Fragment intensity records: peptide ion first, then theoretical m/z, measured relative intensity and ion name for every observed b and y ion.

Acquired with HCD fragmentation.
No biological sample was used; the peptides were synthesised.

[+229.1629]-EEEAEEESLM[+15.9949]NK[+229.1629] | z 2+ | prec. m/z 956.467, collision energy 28
359.213 : 50 "b1"
376.276 : 50 "y1"
488.255 : 100 "b2"
490.319 : 50 "y2"
617.298 : 100 "b3"
688.335 : 50 "b4"
817.378 : 100 "b5"
837.470 : 50 "y5"
946.420 : 50 "b6"
1075.463 : 50 "b7"

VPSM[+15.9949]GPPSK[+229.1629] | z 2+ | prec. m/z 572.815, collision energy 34
197.128 : 10 "b2"
284.160 : 4 "b3"
329.210 : 41 "y4++"
376.276 : 11 "y1"
431.196 : 5 "b4"
431.239 : 10 "y6++"
463.308 : 7 "y2"
474.755 : 7 "y7++"
488.217 : 11 "b5"
523.281 : 100 "y8++"
560.361 : 18 "y3"
657.413 : 48 "y4"
714.435 : 50 "y5"
861.470 : 4 "y6"
948.502 : 15 "y7"

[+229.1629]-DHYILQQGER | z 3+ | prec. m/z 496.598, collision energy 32
175.119 : 10 "y1"
241.632 : 14 "b2++"
304.162 : 1 "y2"
323.163 : 55 "b3++"
345.197 : 10 "b1"
361.183 : 15 "y3"
379.705 : 26 "b4++"
436.247 : 6 "b5++"
482.256 : 100 "b2"
489.242 : 28 "y4"
500.277 : 4 "b6++"
617.300 : 52 "y5"
645.319 : 58 "b3"
730.384 : 80 "y6"
758.403 : 18 "b4"
843.468 : 20 "y7"
871.488 : 6 "b5"
999.546 : 1 "b6"
1006.532 : 3 "y8"

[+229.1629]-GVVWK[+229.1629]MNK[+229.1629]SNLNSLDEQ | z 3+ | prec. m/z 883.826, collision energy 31
147.076 : 80 "y1"
287.192 : 20 "b1"
386.260 : 80 "b2"
485.328 : 50 "b3"
514.836 : 70 "b5++"
580.357 : 50 "b6++"
637.378 : 50 "b7++"
671.408 : 20 "b4"
816.007 : 30 "b8++"
916.545 : 60 "b10++"
973.087 : 50 "b11++"
1030.108 : 90 "b12++"
1073.624 : 100 "b13++"
1083.075 : 40 "y14++"
1187.680 : 80 "b15++"
1252.201 : 40 "b16++"

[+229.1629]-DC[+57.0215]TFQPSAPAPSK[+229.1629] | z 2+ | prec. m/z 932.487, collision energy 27
345.197 : 21 "b1"
376.276 : 10 "y1"
463.308 : 1 "y2"
492.290 : 1 "y8++"
505.228 : 6 "b2"
560.361 : 51 "y3"
606.275 : 9 "b3"
631.398 : 3 "y4"
728.450 : 68 "y5"
753.344 : 20 "b4"
760.392 : 6 "y12++"
799.488 : 14 "y6"
881.402 : 100 "b5"
886.520 : 5 "y7"
978.455 : 2 "b6"
983.572 : 88 "y8"
1065.487 : 9 "b7"
1111.631 : 7 "y9"
1136.524 : 29 "b8"
1258.699 : 4 "y10"
1304.614 : 12 "b10"
1359.747 : 2 "y11"
1488.699 : 1 "b12"
1519.778 : 3 "y12"

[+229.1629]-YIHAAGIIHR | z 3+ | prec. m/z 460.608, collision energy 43
175.119 : 54 "y1"
312.178 : 9 "y2"
322.192 : 28 "b3++"
357.710 : 7 "b4++"
393.234 : 98 "b1"
421.740 : 6 "b6++"
425.262 : 11 "y3"
506.318 : 100 "b2"
538.346 : 3 "y4"
595.367 : 16 "y5"
643.377 : 4 "b3"
666.405 : 16 "y6"
737.442 : 12 "y7"

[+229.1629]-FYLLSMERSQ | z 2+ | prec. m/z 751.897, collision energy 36
147.076 : 17 "y1"
234.108 : 31 "y2"
377.239 : 100 "b1"
390.210 : 44 "y3"
519.252 : 7 "y4"
540.302 : 76 "b2"
635.347 : 52 "b8++"
650.293 : 13 "y5"
653.386 : 78 "b3"
678.863 : 19 "b9++"
737.325 : 43 "y6"
766.470 : 62 "b4"
850.409 : 40 "y7"
853.502 : 50 "b5"
963.493 : 39 "y8"
984.543 : 13 "b6"
1113.585 : 21 "b7"
1126.556 : 54 "y9"

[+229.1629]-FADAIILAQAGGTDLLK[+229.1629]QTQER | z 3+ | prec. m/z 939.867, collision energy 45
175.119 : 14 "y1"
304.162 : 3 "y2"
377.239 : 20 "b1"
432.220 : 4 "y3"
448.276 : 11 "b2"
509.796 : 1 "y6++"
533.268 : 6 "y4"
563.303 : 95 "b3"
566.338 : 1 "y7++"
622.880 : 5 "y8++"
634.340 : 100 "b4"
661.326 : 6 "y5"
747.424 : 94 "b5"
860.508 : 39 "b6"
973.592 : 9 "b7"
1018.584 : 5 "y6"
1044.629 : 5 "b8"
1131.668 : 2 "y7"
1185.663 : 1 "y20++"
1243.725 : 2 "b10"
1244.752 : 11 "y8"
1359.779 : 2 "y9"
1517.849 : 1 "y11"
1574.870 : 4 "y12"
1645.907 : 3 "y13"

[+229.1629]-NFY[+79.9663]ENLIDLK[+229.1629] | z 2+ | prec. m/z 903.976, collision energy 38
344.213 : 40 "b1"
376.276 : 71 "y1"
489.360 : 100 "y2"
491.282 : 22 "b2"
604.387 : 34 "y3"
717.471 : 15 "y4"
734.311 : 12 "b3"
830.555 : 8 "y5"
863.354 : 9 "b4"
944.598 : 8 "y6"
977.397 : 24 "b5"
1073.640 : 4 "y7"
1090.481 : 15 "b6"
1203.565 : 7 "b7"
1318.592 : 19 "b8"
1431.676 : 3 "b9"
1463.739 : 4 "y9"

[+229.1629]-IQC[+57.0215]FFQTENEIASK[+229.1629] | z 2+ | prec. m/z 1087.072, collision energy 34
343.254 : 90 "b1"
376.276 : 63 "y1"
463.308 : 89 "y2"
471.313 : 70 "b2"
534.345 : 100 "y3"
631.344 : 51 "b3"
647.429 : 48 "y4"
776.472 : 18 "y5"
778.412 : 59 "b4"
890.514 : 39 "y6"
925.480 : 48 "b5"
1019.557 : 24 "y7"
1053.539 : 48 "b6"
1120.605 : 43 "y8"
1154.587 : 26 "b7"
1248.663 : 24 "y9"
1283.629 : 24 "b8"
1395.732 : 26 "y10"
1397.672 : 13 "b9"
1526.715 : 27 "b10"
1542.800 : 13 "y11"
1639.799 : 14 "b11"
1702.831 : 12 "y12"
1710.836 : 8 "b12"
1830.889 : 9 "y13"